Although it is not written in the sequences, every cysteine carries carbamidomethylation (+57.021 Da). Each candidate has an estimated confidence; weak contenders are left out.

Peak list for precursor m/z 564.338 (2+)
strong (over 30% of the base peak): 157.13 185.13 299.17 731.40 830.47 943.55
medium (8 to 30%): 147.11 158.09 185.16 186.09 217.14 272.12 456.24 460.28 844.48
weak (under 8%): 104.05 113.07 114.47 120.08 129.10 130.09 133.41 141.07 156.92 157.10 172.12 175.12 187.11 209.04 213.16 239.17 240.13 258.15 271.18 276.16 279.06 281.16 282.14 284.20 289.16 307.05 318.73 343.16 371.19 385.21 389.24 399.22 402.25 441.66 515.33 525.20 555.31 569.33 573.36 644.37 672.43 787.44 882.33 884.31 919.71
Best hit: IAVLDINLQ(+0.98)K
ID confidence: 0.98
PTMs: deamidation on Q9
Explained intensity: 51%
Bond coverage: 6 of 9
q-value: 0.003
Source protein: T-complex protein 1 subunit alpha (DASC09_004900, A0AAV5QFC7)
Position in protein: 242-251
Neutral mass: 1126.661 Da
Marked peaks: {"147.11": "y1", "276.16": "y2", "389.24": "y3", "731.40": "y6", "844.48": "y7", "943.55": "y8", "185.13": "b2", "284.20": "b3", "129.10": "y1-H2O", "130.09": "y1-NH3", "258.15": "y2-H2O", "157.13": "a2", "185.16": "VL-CO internal", "213.16": "VL internal", "399.22": "AVLD internal", "456.24": "LDIN internal"}

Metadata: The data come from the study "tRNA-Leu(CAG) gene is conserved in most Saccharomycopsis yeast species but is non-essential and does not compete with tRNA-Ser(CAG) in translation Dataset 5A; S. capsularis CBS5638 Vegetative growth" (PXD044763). The sample was sourced from Saccharomycopsis capsularis. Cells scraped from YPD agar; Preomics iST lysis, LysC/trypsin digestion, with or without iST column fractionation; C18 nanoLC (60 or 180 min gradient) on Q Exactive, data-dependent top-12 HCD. The sample: strain: CBS5638; material: cells; time: 3 days (vegetative growth); medium: YPD agar. Digestion: trypsin. Instrument used: Q Exactive. These are deconvoluted peaks, so an ion of higher charge, the precursor included, can appear at its 1+ m/z.